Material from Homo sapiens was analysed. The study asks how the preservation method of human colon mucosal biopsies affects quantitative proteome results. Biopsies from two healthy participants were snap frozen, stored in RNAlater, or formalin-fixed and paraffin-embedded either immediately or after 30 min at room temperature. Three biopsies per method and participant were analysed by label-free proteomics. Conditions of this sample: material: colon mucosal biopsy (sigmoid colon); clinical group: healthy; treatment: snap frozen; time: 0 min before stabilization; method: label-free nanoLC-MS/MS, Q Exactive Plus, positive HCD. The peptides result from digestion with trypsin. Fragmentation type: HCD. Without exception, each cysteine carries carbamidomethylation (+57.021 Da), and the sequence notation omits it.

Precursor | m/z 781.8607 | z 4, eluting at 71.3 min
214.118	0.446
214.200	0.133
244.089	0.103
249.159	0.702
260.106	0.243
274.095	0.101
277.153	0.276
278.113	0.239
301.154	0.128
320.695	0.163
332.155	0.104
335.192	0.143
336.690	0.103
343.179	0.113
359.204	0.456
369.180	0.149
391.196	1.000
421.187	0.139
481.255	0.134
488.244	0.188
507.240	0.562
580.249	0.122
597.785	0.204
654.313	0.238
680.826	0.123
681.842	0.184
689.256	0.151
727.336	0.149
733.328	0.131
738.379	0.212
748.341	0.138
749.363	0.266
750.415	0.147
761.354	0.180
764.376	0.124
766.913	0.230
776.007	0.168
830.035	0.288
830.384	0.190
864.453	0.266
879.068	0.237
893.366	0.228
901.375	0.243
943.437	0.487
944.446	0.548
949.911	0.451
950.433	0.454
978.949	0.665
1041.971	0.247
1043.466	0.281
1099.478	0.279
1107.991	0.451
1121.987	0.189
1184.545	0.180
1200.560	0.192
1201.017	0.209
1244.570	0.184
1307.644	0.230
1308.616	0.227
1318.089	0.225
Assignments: 359.204 is y(3); 488.244 is y(4); 738.379 is y(6); 761.354 is y(13)++; 943.437 is y(16)++; 978.949 is y(17)++; 1043.466 is y(18)++; 1107.991 is y(19)++; 277.153 is b(2); 391.196 is b(3); 1099.478 is y(19)-NH3++; 249.159 is a(2)
Best hit: LYNVFSGQEEASYNCHNSAITHLEPSR picked at isotope +1
Estimated probability: 0.90
Modifications: only the fixed ones
Matched intensity: 34%
Source protein: DDB1- and CUL4-associated factor 1 (DCAF1, Q9Y4B6)
Protein positions: 1119-1145
Organism: Homo sapiens
Precursor neutral mass: 3123.414 Da (M+1 peak)
Order not fixed by the main ion series: L1-Y2, V4-Q8, S12-N14, C15-T21, H22-L23, P25-R27